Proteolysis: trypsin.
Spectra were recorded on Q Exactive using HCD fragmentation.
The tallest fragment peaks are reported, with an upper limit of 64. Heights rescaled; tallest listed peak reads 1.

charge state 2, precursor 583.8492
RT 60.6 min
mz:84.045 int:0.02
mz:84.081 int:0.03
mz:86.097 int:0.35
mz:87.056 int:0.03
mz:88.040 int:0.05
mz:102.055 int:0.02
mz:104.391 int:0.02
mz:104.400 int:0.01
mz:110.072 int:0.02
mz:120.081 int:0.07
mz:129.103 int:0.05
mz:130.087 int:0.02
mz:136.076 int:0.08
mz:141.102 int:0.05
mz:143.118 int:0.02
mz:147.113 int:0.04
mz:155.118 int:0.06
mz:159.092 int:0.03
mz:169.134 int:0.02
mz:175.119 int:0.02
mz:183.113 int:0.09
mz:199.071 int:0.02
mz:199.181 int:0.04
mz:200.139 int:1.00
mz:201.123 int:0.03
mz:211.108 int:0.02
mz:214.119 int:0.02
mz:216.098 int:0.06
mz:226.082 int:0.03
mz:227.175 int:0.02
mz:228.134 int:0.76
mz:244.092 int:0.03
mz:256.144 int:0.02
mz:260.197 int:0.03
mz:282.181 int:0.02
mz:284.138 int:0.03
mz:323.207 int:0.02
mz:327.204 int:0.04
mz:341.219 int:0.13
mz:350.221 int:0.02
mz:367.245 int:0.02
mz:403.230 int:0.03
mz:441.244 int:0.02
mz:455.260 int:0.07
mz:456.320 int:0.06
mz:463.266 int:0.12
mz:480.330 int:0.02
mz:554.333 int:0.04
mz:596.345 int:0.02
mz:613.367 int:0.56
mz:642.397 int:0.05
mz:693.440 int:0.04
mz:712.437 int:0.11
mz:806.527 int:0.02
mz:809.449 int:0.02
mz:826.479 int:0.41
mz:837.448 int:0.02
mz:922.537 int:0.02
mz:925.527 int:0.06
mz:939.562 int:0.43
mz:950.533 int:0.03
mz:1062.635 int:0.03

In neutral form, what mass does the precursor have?
A neutral mass of 1165.684 Da follows from (m/z − 1.00728) × 2.

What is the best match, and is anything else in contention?
NIINVPIRID (prob. 0.99)

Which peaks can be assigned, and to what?
86.10: imm L/I, 87.06: a1, 88.04: imm D, 199.18: internal II-CO, 200.14: a2, 211.11: b2-NH3, 214.12: internal NV, 227.18: internal II, 228.13: b2, 323.21: b3-H2O, 327.20: internal INV, 341.22: b3, 367.25: internal PIR, 403.23: y3, 455.26: b4, 480.33: internal PIRI, 554.33: b5, 596.35: y5-NH3, 613.37: y5, 712.44: y6, 809.45: y7-NH3, 826.48: y7, 922.54: y8-NH3, 939.56: y8

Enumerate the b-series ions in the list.
b2, b3, b4 and b5.

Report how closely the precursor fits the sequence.
Calc. m/z 583.8482, error +1.7 ppm.

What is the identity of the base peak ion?
m/z 200.139 is identified as a2, representing the first 2 residues (NI), charge 1+, minus CO.

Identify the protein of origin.
C-type lectin domain-containing protein (PSYICH_LOCUS6975, A0A9P0CPE6), residues 166 to 175.